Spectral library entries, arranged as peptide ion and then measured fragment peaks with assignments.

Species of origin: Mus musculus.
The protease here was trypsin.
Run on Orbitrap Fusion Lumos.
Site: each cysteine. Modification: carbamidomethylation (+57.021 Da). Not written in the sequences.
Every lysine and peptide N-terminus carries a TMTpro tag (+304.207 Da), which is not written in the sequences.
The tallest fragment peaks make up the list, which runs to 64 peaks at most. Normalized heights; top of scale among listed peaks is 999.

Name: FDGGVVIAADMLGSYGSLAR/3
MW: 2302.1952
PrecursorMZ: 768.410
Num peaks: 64
102.056 80
104.053 87 imm(M)
110.072 146
115.087 37
120.081 265 imm(F)
136.076 210 imm(Y)
159.092 157
175.119 168 y1+
185.130 53 int. IA
213.161 47 int. VI
230.172 160
240.135 41
261.125 42
305.217 102 intact tag
342.215 56 y3-NH3+
358.179 37
371.191 62 int. IAAD
390.716 70
418.302 69
440.255 76
442.276 57
446.273 40 y4+
451.320 161
468.277 83
492.278 41
493.269 61
496.794 89
503.291 79 y5+
513.785 35
538.354 93
546.360 48
615.349 104
639.408 99
645.436 113
661.384 36
662.380 40
663.395 39
666.359 93 y6+
673.366 37
681.357 401 b4+
703.345 38
744.389 282
750.429 89
752.433 142 a5+
753.404 139 y15-H2O++
754.395 38
758.515 74
775.478 47
780.424 999 b5+
785.326 41
792.379 52
810.409 411 y8+
815.542 70
865.035 40
879.495 676 b6+
923.506 152 y9+
924.492 51
992.578 75 b7+
1054.539 102 y10+
1169.569 90 y11+
1240.594 71 y12+
1311.641 58 y13+
1380.763 103
1382.746 45
Certainty: 99%

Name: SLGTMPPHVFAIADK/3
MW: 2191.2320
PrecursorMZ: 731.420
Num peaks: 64
104.053 207 imm(M)
110.072 527 imm(H)
120.081 86 imm(F)
136.077 51
171.114 66 int. LG
175.120 90
195.113 142 int. PP
199.108 107
207.125 116 int. PH-CO
209.141 53
230.171 202
235.120 69 int. PH
252.136 94
268.167 97
278.150 99
278.185 176
296.162 314
304.178 178
305.216 173 intact tag
323.227 65
332.174 56 int. PPH
334.726 198
388.288 63
388.723 63
390.306 60
391.268 100
392.248 84 b1+
418.301 180
431.244 65 int. PPHV
446.253 80
451.323 274 y1+
455.790 269
505.332 107 b2+
527.365 55
549.311 159
554.358 61
555.360 419
562.354 119 b3+
563.308 313 b8++
566.352 153 y2+
598.846 60
612.846 108 b9++
619.382 53 y3-H2O+
635.409 84 a4+
637.388 255 y3+
640.455 69
645.393 207 b4-H2O+
649.355 56
663.403 638 b4+
668.447 269
678.452 66
686.380 51 b10++
699.907 52 y10++
750.471 147 y4+
766.447 155 a5+
776.432 142 b5-H2O+
781.527 144
794.444 999 b5+
821.513 104 y5+
910.573 186
968.577 163 y6+
1009.644 70
1066.662 70
1306.689 84
Certainty: 99%

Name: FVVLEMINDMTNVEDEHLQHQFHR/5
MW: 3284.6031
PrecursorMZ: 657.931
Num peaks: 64
102.055 195 imm(E)
104.053 321 imm(M)
110.072 174 imm(H)
120.081 60 imm(F)
167.082 52
172.117 85
175.120 202 y1+
184.073 42
185.093 55
186.125 65
202.083 55 int. ND-CO
215.140 72 int. LE-CO
216.100 70 int. TN
217.138 214
219.081 70
228.135 47 int. IN
230.078 173 int. ND
233.096 121 int. MT
243.135 170 int. LE
261.091 69 int. EM
312.179 97 y2+
343.163 80 int. IND
361.120 42 int. NDM
382.258 64
424.290 65 a1+
452.284 430 b1+
459.249 126 y3+
523.357 77 a2+
551.353 859 b2+
551.787 101 y8++
552.369 130
587.309 168 y4+
607.310 76 y9-H2O++
616.307 83 y9++
622.428 68 a3+
649.419 58
650.422 999 b3+
673.822 107 y10++
703.436 54
724.369 271 y5+
729.341 78 y11-H2O++
738.344 183 y11++
763.508 283 b4+
787.880 138 y12++
835.405 64 y6-NH3+
836.388 105 y13-NH3++
844.904 135 y13++
852.424 299 y6+
886.916 52 y14-NH3++
892.550 382 b5+
895.426 192 y14++
952.442 49 y15-NH3++
960.953 86 y15++
965.508 213 y7+
1018.464 70 y16++
1018.948 49
1023.611 75
1066.977 47 y17-NH3++
1075.486 78 y17++
1102.567 125 y8+
1231.600 83 y9+
1346.647 57 y10+
1475.699 67 y11+
1476.681 48
Certainty: 99%